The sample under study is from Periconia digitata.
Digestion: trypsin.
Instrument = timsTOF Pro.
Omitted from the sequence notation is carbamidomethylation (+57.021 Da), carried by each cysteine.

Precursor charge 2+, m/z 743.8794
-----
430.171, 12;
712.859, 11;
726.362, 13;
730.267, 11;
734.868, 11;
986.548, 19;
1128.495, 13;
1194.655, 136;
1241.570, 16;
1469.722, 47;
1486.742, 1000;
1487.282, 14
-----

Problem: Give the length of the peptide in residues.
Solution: It has 13 residues.

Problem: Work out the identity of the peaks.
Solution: 1486.742 = precursor, 1194.655 = y11, 986.548 = y9, 1241.570 = b11, 1128.495 = b10, 430.171 = b3, 734.868 = precursor-H2O^2, 730.267 = b6

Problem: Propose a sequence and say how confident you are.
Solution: YEHANDLLGDIVK
Assignment confidence: 0.99

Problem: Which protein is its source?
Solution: Pyruvate carboxylase (PDIGIT_LOCUS14674, A0A9W4UVI6), residues 913 to 925.